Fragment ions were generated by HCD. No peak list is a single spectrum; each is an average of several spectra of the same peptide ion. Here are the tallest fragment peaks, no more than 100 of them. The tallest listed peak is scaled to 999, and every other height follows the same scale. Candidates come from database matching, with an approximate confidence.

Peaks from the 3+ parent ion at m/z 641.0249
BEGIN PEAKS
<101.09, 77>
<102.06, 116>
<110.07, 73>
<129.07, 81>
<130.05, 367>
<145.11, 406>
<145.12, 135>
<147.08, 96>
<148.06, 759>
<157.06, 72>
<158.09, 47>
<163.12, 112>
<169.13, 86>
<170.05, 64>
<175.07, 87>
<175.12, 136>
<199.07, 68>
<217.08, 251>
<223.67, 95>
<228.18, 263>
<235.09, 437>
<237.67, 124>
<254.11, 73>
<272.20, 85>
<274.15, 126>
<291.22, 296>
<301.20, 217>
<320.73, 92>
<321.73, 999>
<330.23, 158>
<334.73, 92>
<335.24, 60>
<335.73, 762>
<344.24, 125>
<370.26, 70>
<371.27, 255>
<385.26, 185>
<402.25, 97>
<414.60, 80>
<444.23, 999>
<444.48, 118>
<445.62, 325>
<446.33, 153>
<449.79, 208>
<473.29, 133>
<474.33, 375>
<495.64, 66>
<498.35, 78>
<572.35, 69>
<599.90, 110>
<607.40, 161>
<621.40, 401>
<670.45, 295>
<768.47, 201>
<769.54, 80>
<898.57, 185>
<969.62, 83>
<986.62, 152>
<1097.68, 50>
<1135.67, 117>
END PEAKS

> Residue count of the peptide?
Peptide length = 15 residues.

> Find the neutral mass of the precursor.
The value is 1920.053 Da, the product of (m/z − 1.00728) and 3.

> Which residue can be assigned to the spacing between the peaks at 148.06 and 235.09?
The difference is 87.03, which corresponds to serine (S), residue mass 87.03.

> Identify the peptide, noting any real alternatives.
{"[iTRAQ4plex]-GK[iTRAQ4plex]PVVEAK[iTRAQ4plex]PSSSSSE": 0.99}

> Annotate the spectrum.
* 335.73 = b4 2+
* 148.06 = y1
* 235.09 = y2
* 145.11 = whole tag
* 621.40 = b8 2+
* 474.33 = b2
* 130.05 = y1-H2O
* 670.45 = b4
* 217.08 = y2-H2O
* 449.79 = b6 2+
* 768.47 = internal PVVEAK[iTRAQ4plex]
* 385.26 = b5 2+
* 898.57 = b6
* 446.33 = a2
* 473.29 = internal EAK[iTRAQ4plex]
* 237.67 = b2 2+
* 102.06 = imm(E)
* 572.35 = internal VEAK[iTRAQ4plex]

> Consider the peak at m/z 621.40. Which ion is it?
What appears at m/z 621.40 is b8 2+, namely the first 8 residues (GKPVVEAK), charge 2+.

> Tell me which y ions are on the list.
y1 and y2.

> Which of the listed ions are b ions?
b2, b4, b5, b6 and b8.